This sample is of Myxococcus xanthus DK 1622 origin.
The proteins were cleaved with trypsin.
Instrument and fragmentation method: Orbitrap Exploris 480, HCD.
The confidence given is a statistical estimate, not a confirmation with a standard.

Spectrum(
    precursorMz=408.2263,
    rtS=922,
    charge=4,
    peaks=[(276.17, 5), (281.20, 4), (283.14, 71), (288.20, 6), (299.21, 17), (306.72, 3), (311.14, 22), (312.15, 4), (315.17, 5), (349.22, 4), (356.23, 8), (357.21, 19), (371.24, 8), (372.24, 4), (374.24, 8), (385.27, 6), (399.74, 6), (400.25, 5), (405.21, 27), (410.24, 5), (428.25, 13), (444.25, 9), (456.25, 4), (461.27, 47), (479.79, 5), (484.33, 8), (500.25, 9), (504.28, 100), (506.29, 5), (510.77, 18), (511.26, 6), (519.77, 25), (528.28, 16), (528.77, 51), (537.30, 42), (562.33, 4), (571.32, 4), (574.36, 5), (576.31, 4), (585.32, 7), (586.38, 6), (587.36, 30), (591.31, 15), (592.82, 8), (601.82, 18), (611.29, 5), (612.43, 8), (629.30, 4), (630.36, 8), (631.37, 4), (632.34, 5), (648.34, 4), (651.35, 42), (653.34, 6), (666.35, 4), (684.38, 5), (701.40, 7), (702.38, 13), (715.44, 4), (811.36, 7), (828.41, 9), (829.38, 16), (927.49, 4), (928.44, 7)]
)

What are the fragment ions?
b9 2+ 528.77
y4 461.27
y9 2+ 537.30
b9-H2O 2+ 519.77
y3-NH3 357.21
y10 2+ 601.82
b3 299.21
b4 428.25
internal N(+0.98)RLD 500.25
y10-H2O 2+ 592.82
y3 374.24
y3-H2O 356.23
b10 2+ 585.32
y5 574.36
y8 2+ 479.79
internal SQV 315.17
b4-H2O 410.24
b3-H2O 281.20
b10-H2O 2+ 576.31

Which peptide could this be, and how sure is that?
KVAEEN(+0.98)RLDISQVK (confident)